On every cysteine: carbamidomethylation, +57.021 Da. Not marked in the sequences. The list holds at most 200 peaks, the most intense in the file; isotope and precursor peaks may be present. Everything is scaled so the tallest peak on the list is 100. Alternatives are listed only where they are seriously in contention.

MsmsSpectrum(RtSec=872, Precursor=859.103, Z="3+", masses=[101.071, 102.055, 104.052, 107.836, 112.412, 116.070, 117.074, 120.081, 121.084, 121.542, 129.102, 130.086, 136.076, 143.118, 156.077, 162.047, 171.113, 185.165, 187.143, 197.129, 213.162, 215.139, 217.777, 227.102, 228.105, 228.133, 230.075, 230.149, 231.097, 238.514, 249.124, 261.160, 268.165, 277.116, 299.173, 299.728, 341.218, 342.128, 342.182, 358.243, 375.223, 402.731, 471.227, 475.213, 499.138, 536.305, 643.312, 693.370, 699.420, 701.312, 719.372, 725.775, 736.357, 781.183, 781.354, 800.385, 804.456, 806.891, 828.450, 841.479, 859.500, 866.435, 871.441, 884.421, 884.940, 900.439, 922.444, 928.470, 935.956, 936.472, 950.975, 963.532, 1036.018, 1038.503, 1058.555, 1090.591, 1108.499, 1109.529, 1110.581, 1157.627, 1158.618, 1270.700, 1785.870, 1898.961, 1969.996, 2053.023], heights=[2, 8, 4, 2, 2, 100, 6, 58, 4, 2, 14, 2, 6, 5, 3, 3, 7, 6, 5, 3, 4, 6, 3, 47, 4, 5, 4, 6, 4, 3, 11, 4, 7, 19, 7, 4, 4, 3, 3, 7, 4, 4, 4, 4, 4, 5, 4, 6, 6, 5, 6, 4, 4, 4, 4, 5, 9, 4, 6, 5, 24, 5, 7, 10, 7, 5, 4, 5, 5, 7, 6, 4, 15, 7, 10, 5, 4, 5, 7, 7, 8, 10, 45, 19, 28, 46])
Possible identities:
  KTKPMLETEVLDNDGGGLATIFEP (high, 99%)
PTMs: none
Formula: C113H183N27O39S
Monoisotopic mass: 2574.2887 Da
Share of listed intensity explained: 70%
Bonds covered: 13 of 23
Precursor neutral mass: 2574.287 Da
Residues whose order the peaks leave open: K1-T2, P4-L6, T8-E9, N13-G17, I21-E23
Assigned peaks: 116.070 = y1 | 230.149 = b2 | 358.243 = b3 | 699.420 = b6 | 828.450 = b7 | 1058.555 = b9 | 1157.627 = b10 | 1270.700 = b11 | 693.370 = b12++ | 1785.870 = b17 | 1898.961 = b18 | 1969.996 = b19 | 1036.018 = b20++ | 227.102 = y2-H2O | 341.218 = b3-NH3 | 171.113 = b3-NH3++ | 884.421 = b17-H2O++ | 884.940 = b17-NH3++ | 2053.023 = b20-H2O | 185.165 = int VL-CO | 187.143 = int TI-CO | 197.129 = int TI-H2O | 213.162 = int VL | 215.139 = int TI | 228.133 = int GGL | 230.075 = int DN | 231.097 = int ET | 249.124 = int FE-CO | 261.160 = int IF | 277.116 = int FE | 299.173 = int GGLA | 342.182 = int PML | 471.227 = int PMLE | 701.312 = int PMLETE | 102.055 = imm(E) | 104.052 = imm(M) | 120.081 = imm(F) | 117.074 = y1 13C | 121.084 = imm(F) 13C | 228.105 = y2-H2O 13C

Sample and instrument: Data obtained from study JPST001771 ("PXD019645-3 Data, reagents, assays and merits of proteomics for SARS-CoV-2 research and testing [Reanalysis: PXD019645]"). Experimental condition: material: cells. Enzymatic digestion was performed using trypsin. These spectra were measured on Orbitrap Fusion Lumos.